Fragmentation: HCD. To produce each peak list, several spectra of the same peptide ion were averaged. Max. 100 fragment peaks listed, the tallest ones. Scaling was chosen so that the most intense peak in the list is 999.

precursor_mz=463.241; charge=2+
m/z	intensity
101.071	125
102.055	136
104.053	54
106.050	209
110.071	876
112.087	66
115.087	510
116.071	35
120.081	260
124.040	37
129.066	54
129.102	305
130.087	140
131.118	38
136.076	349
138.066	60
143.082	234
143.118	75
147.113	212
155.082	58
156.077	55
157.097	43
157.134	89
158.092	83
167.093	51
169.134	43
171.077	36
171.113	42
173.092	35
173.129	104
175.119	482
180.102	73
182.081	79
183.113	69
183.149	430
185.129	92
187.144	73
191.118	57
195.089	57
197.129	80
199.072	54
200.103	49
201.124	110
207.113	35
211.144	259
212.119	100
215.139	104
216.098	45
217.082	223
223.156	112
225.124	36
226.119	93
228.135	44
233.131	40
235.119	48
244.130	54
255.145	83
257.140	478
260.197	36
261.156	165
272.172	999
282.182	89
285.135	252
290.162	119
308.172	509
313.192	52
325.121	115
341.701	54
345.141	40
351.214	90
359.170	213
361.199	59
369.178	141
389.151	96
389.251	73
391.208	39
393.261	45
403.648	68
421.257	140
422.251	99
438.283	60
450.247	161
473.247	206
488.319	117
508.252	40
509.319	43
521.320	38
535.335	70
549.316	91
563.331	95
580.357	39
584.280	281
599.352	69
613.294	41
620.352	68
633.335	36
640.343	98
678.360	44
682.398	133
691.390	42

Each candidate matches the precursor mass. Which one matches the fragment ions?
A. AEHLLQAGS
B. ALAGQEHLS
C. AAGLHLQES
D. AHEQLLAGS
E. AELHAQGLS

Select C (AAGLHLQES). Totals of matched b and y ions: 2 for A, 4 for B, 7 for C, 1 for D and 2 for E.

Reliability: confident, 99%
Identified fragments: 106.050 [y1], 613.294 [y5], 143.082 [b2], 200.103 [b3], 450.247 [b5], 563.331 [b6], 691.390 [b7], 217.082 [y2-H2O], 345.141 [y3-H2O], 115.087 [a2], 422.251 [a5], 535.335 [a6], 101.071 [Q immonium], 102.055 [E immonium], 110.071 [H immonium]